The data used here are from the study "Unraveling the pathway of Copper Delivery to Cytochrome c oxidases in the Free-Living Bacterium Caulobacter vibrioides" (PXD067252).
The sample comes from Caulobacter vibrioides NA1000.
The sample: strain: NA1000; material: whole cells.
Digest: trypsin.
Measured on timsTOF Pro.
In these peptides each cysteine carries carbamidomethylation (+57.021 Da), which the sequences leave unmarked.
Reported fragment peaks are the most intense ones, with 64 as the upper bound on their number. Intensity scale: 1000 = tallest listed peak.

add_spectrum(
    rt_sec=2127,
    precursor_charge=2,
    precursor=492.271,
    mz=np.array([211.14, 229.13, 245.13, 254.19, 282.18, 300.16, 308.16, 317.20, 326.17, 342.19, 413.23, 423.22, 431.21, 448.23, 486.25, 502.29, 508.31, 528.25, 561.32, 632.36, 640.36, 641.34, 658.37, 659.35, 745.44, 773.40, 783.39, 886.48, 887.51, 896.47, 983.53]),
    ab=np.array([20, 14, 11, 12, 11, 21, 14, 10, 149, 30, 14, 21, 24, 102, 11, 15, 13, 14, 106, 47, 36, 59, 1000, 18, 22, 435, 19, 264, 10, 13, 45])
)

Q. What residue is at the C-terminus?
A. Arginine, symbol R.

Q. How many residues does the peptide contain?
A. Number of residues: 9.

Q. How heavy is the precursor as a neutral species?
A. (m/z − 1.00728) × 2 = 982.527 Da.

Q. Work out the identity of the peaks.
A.
211.14,b2
229.13,y2-NH3
245.13,int LM
300.16,y3-NH3
308.16,b3-H2O
326.17,b3
342.19,int PLM
423.22,b4
431.21,y4-NH3
448.23,y4
561.32,y5
641.34,y6-NH3
658.37,y6
773.40,y7
886.48,y8
983.53,prec

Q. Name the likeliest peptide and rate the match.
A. PLDPLMAAR, 99%

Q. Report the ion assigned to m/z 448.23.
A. mz=448.23; ion=y4; description=the last 4 residues (MAAR), charge 1+